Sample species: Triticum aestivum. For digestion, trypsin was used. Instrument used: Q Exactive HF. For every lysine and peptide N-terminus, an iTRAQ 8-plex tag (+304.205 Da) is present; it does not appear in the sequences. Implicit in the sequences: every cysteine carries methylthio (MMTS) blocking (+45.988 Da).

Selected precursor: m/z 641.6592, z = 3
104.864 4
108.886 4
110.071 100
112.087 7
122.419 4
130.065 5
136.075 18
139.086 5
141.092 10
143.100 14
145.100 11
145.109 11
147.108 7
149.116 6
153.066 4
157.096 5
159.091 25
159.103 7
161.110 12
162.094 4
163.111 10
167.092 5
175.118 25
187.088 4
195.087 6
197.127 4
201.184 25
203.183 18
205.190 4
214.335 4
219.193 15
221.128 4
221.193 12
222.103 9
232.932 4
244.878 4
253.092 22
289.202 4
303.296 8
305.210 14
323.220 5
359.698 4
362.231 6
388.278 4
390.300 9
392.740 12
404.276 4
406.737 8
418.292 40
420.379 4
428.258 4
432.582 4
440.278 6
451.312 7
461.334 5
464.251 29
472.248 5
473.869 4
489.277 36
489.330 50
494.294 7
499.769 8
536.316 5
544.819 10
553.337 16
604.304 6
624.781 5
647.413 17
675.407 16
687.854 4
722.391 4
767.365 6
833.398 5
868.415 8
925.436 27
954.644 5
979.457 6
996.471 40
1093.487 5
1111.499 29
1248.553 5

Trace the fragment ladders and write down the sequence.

Precursor (3+) at m/z 641.6592: neutral mass 1921.956 Da.

y ions: C-terminus first, starting mass water plus a proton (19.018):
y1 175.118: +156.100 = R
y 489.277: +314.159 = an unassigned stretch
y 604.304: +115.027 = D
y 767.365: +163.061 = Y
y 868.415: +101.050 = T
y 925.436: +57.021 = G
y 996.471: +71.035 = A
y 1111.499: +115.028 = D
y 1248.553: +137.054 = H
Spacing between the final y ion and MH+: 674.41 = an unassigned stretch

b series, read from the N-terminus, starting from a proton (1.007):
b1 418.292: +417.285 = L/I with the terminal +304.21
b2 489.330: +71.038 = A
b3 675.407: +186.077 = W

So far the sequence reads LAWHDAGTYD{314.159}R, with masses in place of the unread parts. Leu and Ile weigh the same, so both are written L.

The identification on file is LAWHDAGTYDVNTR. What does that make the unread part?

314.159 = VNT (calculated 314.159)
The peptide's calculated mass is 1921.959 Da.

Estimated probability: 99%
Peak assignments:
imm H	110.071
imm R-NH3	112.087
imm Y	136.075
imm W	159.091
y1	175.118
HD internal	253.092
intact tag	305.210
a1	390.300
b4 2+	406.737
b1	418.292
a2	461.334
b5 2+	464.251
y4-NH3	472.248
y4	489.277
b2	489.330
b6 2+	499.769
y5	604.304
y11 2+	624.781
a3	647.413
b3	675.407
y6	767.365
y7	868.415
y8	925.436
y9	996.471
y10-H2O	1093.487
y10	1111.499
y11	1248.553